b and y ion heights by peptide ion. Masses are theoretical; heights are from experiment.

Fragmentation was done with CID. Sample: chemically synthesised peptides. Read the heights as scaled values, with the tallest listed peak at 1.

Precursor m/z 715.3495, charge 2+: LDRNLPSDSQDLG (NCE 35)
304.150 0.010 = y3
385.219 0.020 = b3
432.209 0.020 = y4
456.233 0.020 = b8^2
499.262 0.040 = b4
519.241 0.050 = y5
563.778 0.060 = b10^2
601.294 0.020 = y11^2
612.346 0.880 = b5
621.291 0.550 = b11^2
634.268 0.100 = y6
677.833 1.000 = b12^2
709.399 0.020 = b6
796.431 0.060 = b7
818.353 0.600 = y8
911.458 0.130 = b8
931.437 0.020 = y9
998.490 0.060 = b9
1126.549 0.080 = b10
1241.576 0.060 = b11

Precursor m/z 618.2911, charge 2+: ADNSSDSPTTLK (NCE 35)
187.071 0.020 = b2
260.197 0.090 = y2
301.114 0.080 = b3
361.245 0.120 = y3
388.146 0.220 = b4
462.292 0.030 = y4
468.238 0.010 = y9^2
475.178 0.120 = b5
525.259 0.420 = y10^2
559.345 0.550 = y5
582.773 0.100 = y11^2
590.205 0.280 = b6
646.377 0.550 = y6
677.237 0.130 = b7
761.404 0.750 = y7
848.436 1.000 = y8
875.338 0.050 = b9
935.468 0.390 = y9
976.385 0.080 = b10
1049.511 0.110 = y10
1089.469 0.180 = b11

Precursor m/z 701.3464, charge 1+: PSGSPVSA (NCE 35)
242.114 0.060 = b3
276.155 0.010 = y3
329.146 0.290 = b4
373.208 1.000 = y4
426.198 0.120 = b5
460.240 0.130 = y5
517.262 0.090 = y6
525.267 0.760 = b6
604.294 0.090 = y7
612.299 0.510 = b7

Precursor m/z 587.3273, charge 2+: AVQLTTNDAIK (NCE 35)
171.113 0.030 = b2
260.197 0.040 = y2
299.171 0.370 = b3
331.234 0.030 = y3
381.703 0.030 = y7^2
412.255 0.230 = b4
446.261 0.060 = y4
502.275 1.000 = y9^2
513.303 0.260 = b5
551.809 0.020 = y10^2
560.304 0.210 = y5
614.351 0.030 = b6
661.352 0.500 = y6
728.394 0.020 = b7
762.399 0.750 = y7
843.421 0.020 = b8
875.483 0.550 = y8
914.458 0.050 = b9
1003.542 0.140 = y9
1027.542 0.210 = b10

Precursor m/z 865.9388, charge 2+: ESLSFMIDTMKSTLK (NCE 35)
260.197 0.022 = y2
330.166 0.022 = b3
361.245 0.043 = y3
417.198 0.065 = b4
448.277 0.217 = y4
518.789 0.065 = y9^2
564.266 0.304 = b5
576.372 0.174 = y5
584.309 0.087 = y10^2
642.304 0.043 = b11^2
657.843 0.217 = y11^2
685.820 0.022 = b12^2
695.307 0.152 = b6
701.359 0.478 = y12^2
707.412 0.174 = y6
736.344 0.043 = b13^2
757.901 0.391 = y13^2
792.886 0.087 = b14^2
801.417 0.283 = y14^2
808.460 0.630 = y7
923.418 1.000 = b8
1024.466 0.065 = b9
1036.571 0.870 = y9
1155.506 0.043 = b10
1167.611 0.826 = y10
1314.680 0.326 = y11
1370.633 0.043 = b12
1401.712 0.174 = y12
1471.681 0.043 = b13
1584.765 0.087 = b14

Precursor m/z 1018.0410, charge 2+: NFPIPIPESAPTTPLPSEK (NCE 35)
359.171 0.080 = b3
460.240 0.060 = y4
472.255 0.080 = b4
569.308 0.010 = b5
670.377 0.090 = y6
677.348 0.360 = y13^2
682.392 0.150 = b6
771.425 0.010 = y7
782.417 0.530 = y15^2
838.959 0.010 = y16^2
887.485 1.000 = y17^2
908.488 0.010 = b8
961.019 0.100 = y18^2
969.525 0.200 = y9
995.520 0.010 = b9
1040.562 0.040 = y10
1066.557 0.050 = b10
1127.594 0.070 = y11
1256.637 0.010 = y12
1353.690 0.940 = y13
1365.705 0.040 = b13
1466.774 0.020 = y14
1563.826 0.730 = y15
1575.842 0.040 = b15
1676.911 0.020 = y16
1773.963 0.030 = y17

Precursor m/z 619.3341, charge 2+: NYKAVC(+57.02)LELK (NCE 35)
260.197 0.170 = y2
278.114 0.080 = b2
389.239 0.100 = y3
406.208 0.030 = b3
425.218 0.010 = b7^2
477.246 0.150 = b4
480.781 0.480 = y8^2
502.324 0.060 = y4
562.313 0.230 = y9^2
576.314 0.110 = b5
662.354 0.240 = y5
736.345 0.030 = b6
761.423 0.440 = y6
832.460 1.000 = y7
849.429 0.040 = b7
960.555 0.420 = y8
978.471 0.240 = b8
1091.555 0.090 = b9

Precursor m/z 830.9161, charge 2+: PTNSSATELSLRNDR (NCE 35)
290.146 0.022 = y2
313.151 0.044 = b3
400.183 0.044 = b4
404.189 0.100 = y3
437.249 0.033 = y7^2
487.215 0.100 = b5
501.770 0.033 = y8^2
552.294 0.044 = y9^2
558.252 0.022 = b6
560.290 0.033 = y4
587.812 0.044 = y10^2
629.325 0.033 = b12^2
631.328 0.089 = y11^2
659.299 0.044 = b7
673.374 0.022 = y5
674.844 0.089 = y12^2
686.347 0.067 = b13^2
731.866 0.122 = y13^2
743.860 0.267 = b14^2
760.406 0.056 = y6
782.390 0.156 = y14^2
788.342 0.133 = b8
873.490 0.122 = y7
901.426 0.033 = b9
988.458 0.022 = b10
1002.533 0.022 = y8
1103.580 0.033 = y9
1174.617 0.111 = y10
1257.643 0.078 = b12
1261.650 0.022 = y11
1371.686 0.033 = b13
1486.713 1.000 = b14

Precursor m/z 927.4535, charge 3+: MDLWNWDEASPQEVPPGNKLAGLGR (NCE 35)
345.224 0.010 = y3
357.735 0.030 = y7^2
360.159 0.040 = b3
402.246 0.030 = y4
414.756 0.020 = y8^2
443.267 0.020 = y9^2
473.283 0.040 = y5
491.793 0.070 = y10^2
540.320 1.000 = y11^2
546.238 0.070 = b4
586.367 0.070 = y6
589.854 0.060 = y12^2
654.375 0.030 = y13^2
660.281 0.060 = b5
714.462 0.020 = y7
718.404 0.050 = y14^2
766.931 0.370 = y15^2
810.447 0.430 = y16^2
828.505 0.050 = y8
845.965 0.270 = y17^2
846.360 0.340 = b6
885.526 0.190 = y9
910.487 0.530 = y18^2
961.387 0.030 = b7
968.000 0.540 = y19^2
982.579 0.070 = y10
1061.040 0.140 = y20^2
1079.632 0.190 = y11
1090.430 0.070 = b8
1097.997 0.040 = b19^2
1118.061 0.620 = y21^2
1154.539 0.030 = b20^2
1161.467 0.070 = b9
1178.700 0.040 = y12
1190.057 0.030 = b21^2
1211.101 0.080 = y22^2
1218.568 0.020 = b22^2
1248.499 0.060 = b10
1267.643 0.040 = y23^2
1275.110 0.020 = b23^2
1303.621 0.020 = b24^2
1307.743 0.020 = y13
1325.156 0.050 = y24^2
1345.552 0.020 = b11
1701.721 0.080 = b14

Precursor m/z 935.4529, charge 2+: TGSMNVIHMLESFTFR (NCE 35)
423.235 0.040 = y3
486.225 0.010 = b9^2
491.192 0.010 = b5
570.303 0.050 = y4
584.284 0.030 = y9^2
590.260 0.080 = b6
640.826 0.030 = y10^2
650.805 0.020 = b12^2
657.336 0.290 = y5
703.344 0.070 = b7
747.382 0.090 = y12^2
786.378 0.180 = y6
812.902 0.070 = y13^2
840.403 0.170 = b8
848.397 0.020 = b15^2
856.418 0.070 = y14^2
884.929 0.030 = y15^2
899.462 0.380 = y7
971.444 0.160 = b9
1030.503 0.470 = y8
1084.528 0.130 = b10
1167.562 1.000 = y9
1213.570 0.220 = b11
1280.646 0.620 = y10
1300.602 0.040 = b12
1379.714 0.110 = y11
1447.671 0.030 = b13
1493.757 0.060 = y12
1548.719 0.010 = b14
1695.787 0.020 = b15